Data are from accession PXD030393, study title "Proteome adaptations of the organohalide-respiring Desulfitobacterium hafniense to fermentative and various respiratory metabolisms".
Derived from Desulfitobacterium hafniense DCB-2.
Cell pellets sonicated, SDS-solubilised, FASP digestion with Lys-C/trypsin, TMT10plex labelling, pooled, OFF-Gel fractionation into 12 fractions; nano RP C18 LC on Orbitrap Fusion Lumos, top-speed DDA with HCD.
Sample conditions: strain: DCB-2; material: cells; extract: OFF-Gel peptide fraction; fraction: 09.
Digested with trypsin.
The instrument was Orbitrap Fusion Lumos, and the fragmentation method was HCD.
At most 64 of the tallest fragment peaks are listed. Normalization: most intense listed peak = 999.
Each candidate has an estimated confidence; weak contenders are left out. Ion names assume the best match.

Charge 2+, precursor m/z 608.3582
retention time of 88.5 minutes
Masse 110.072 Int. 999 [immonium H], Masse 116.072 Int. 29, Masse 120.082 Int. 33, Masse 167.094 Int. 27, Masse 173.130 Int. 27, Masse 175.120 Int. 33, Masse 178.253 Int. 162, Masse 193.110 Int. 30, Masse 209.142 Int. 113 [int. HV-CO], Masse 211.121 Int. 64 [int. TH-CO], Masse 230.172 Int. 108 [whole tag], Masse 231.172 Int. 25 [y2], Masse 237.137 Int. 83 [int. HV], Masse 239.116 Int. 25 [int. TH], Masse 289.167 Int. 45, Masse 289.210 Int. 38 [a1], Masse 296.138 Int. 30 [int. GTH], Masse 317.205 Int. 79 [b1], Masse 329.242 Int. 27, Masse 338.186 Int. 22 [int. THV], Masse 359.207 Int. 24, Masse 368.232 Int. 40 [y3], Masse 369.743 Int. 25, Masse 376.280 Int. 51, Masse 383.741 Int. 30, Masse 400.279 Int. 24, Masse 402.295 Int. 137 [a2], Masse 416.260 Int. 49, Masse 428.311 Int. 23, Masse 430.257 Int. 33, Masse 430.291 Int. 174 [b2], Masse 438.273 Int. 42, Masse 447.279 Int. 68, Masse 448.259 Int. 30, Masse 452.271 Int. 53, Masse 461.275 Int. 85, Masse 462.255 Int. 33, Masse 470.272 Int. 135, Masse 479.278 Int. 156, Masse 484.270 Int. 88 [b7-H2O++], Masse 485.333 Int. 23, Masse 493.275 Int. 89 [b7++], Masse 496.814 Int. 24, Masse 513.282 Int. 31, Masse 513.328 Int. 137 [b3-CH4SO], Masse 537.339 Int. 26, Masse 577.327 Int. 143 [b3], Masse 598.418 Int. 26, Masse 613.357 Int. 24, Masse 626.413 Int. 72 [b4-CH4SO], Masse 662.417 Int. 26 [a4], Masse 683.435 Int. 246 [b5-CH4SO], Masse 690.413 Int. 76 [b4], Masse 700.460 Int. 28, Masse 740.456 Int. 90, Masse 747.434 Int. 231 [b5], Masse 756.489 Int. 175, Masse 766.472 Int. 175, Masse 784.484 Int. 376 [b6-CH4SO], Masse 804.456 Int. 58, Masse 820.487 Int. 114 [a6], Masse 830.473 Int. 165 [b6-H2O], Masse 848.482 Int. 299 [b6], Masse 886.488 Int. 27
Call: [+229.1629]-SIM[+15.9949]LGTHVL
Confidence in the match: secure
PTMs: a TMT 6/10/11-plex tag on the N-terminus and oxidation on M3
Elemental formula: C51[13C]4H95N12[15N]O15S
Calculated mass: 1214.6896 Da
Bonds covered: 7 of 8
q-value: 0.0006
Protein's organism: Desulfitobacterium hafniense
Precursor neutral mass: 1214.702 Da
Termini: one end was not made by the enzyme
Stretches of unproven order: V8-L9